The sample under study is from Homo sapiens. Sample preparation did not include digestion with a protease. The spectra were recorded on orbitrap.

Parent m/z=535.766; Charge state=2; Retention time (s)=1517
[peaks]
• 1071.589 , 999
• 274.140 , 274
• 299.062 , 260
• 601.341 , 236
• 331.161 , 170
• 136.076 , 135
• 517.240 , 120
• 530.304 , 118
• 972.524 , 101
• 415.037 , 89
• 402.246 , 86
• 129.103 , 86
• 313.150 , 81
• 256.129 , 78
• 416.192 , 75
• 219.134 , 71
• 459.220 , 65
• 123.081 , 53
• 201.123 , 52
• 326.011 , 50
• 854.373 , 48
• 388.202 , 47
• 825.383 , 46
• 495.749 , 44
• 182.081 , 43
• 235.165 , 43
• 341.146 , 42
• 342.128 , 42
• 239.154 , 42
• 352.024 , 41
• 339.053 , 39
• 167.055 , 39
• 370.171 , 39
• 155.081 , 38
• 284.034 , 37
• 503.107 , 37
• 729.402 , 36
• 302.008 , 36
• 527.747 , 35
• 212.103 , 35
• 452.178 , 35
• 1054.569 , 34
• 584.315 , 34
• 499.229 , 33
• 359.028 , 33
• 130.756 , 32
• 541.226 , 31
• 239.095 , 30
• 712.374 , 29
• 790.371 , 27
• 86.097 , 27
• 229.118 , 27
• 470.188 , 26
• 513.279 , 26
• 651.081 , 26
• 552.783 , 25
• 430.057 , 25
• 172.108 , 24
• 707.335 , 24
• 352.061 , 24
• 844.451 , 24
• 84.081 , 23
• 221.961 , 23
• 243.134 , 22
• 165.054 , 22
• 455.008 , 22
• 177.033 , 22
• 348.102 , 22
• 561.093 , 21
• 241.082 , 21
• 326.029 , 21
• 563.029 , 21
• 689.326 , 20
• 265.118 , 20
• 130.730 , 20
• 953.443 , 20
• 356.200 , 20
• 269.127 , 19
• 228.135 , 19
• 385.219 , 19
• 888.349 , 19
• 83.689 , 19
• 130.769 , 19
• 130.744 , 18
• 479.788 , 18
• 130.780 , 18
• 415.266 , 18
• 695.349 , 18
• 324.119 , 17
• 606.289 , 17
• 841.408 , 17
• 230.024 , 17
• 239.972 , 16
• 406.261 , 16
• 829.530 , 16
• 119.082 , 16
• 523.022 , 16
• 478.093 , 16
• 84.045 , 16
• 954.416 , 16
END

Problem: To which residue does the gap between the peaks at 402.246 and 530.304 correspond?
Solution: Observed difference: 128.058. Matching residue: glutamine (Q). Residue mass: 128.059.

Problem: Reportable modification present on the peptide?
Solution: Yes, it is modified: cyclisation to pyroglutamate on the N-terminus.

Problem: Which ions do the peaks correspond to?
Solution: 402.246 -> y3 | 530.304 -> y4 | 601.341 -> y5 | 729.402 -> y6 | 241.082 -> b2 | 342.128 -> b3 | 470.188 -> b4 | 541.226 -> b5 | 825.383 -> b7 | 953.443 -> b8 | 228.135 -> y2-H2O | 229.118 -> y2-NH3 | 385.219 -> y3-NH3 | 513.279 -> y4-NH3 | 584.315 -> y5-NH3 | 712.374 -> y6-NH3 | 324.119 -> b3-H2O | 452.178 -> b4-H2O | 84.045 -> a1

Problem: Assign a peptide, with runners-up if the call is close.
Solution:
  (pyro)-QETQAQRQV (0.99)